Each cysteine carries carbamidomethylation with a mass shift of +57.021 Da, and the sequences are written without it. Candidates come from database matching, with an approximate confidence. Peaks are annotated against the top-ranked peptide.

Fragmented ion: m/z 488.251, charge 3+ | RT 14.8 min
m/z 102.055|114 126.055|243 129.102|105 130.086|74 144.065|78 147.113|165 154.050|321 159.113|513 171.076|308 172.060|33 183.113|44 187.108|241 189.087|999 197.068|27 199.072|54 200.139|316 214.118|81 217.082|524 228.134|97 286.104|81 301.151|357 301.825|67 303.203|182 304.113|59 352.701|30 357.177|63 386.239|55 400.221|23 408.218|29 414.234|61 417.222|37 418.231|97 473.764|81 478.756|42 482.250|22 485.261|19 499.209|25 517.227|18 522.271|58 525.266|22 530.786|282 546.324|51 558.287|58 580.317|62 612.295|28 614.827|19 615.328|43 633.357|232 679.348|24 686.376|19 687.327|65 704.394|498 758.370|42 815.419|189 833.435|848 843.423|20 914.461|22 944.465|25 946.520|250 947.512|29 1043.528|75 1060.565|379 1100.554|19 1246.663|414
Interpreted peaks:
189.087,a2
833.435,y8
217.082,b2
159.113,internal SV-CO
704.394,y7
1246.663,y12
1060.565,y10
301.151,internal SVN
200.139,internal NI-CO
530.786,y10++
946.520,y9
187.108,internal SV
633.357,y6
815.419,y8-H2O
303.203,y3
147.113,y1
102.055,Imm-E
129.102,y1-H2O
418.231,y4
228.134,internal NI
473.764,y9++
214.118,internal VN
286.104,b3-H2O
1043.528,y10-NH3
130.086,y1-NH3
357.177,internal NIE
580.317,y11++
414.234,internal SVNI
304.113,b3
522.271,y10-NH3++
199.072,b2-H2O
546.324,y5
615.328,y12-NH3++
417.222,y8++
352.701,y7++
408.218,y8-H2O++
612.295,b6-H2O
679.348,y13-H2O++
400.221,y4-H2O
482.250,parent-H2O+++
614.827,y12-H2O++
686.376,y7-H2O
517.227,b5
Potential peptides:
#1 SESVNIEASKDGVK, probability 0.99
Modified residues: none | Molecular formula: C60H103N17O25 | Calculated monoisotopic mass: 1461.7311 Da | Share of listed intensity explained: 83% | Bonds covered: 11 of 13 | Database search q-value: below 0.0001 | Protein: DNA sliding clamp PCNA (SMACR_04881, A0A8S8ZZH9) | Taxon: Sordaria macrospora | Specificity: one end was not made by the enzyme | Order not shown by the fragments: S1-E2, G12-V13

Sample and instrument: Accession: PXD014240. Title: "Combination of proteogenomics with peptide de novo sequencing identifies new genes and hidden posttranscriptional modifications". The sample was obtained from Sordaria macrospora. Conditions of this sample: strain: R19027 (wild type); genotype: wild type; genome: PRJNA391581; material: mycelium; time: 7 days; medium: BMM liquid medium; method: trypsin digestion, pH 8. The proteins had been digested by trypsin.